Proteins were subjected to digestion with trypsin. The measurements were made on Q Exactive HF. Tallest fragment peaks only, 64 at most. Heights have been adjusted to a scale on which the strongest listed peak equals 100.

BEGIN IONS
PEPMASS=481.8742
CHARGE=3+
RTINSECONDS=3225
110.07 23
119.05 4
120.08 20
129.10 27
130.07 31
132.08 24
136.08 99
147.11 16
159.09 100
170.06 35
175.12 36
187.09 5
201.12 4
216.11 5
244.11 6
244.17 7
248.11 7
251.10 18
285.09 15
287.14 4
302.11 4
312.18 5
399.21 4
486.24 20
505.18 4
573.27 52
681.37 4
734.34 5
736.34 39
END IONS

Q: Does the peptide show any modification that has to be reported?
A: Modifications to report: none.

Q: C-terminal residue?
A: R (arginine).

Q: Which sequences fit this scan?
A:
#1 WDYGWYSSSHR (near certain, 99%)

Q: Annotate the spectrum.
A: 175.12 (y1), 312.18 (y2), 399.21 (y3), 486.24 (y4), 573.27 (y5), 287.14 (y5^2), 736.34 (y6), 302.11 (b2), 216.11 (internal GW-CO), 244.11 (internal GW), 251.10 (internal YS), 110.07 (immonium H), 136.08 (immonium Y), 159.09 (immonium W)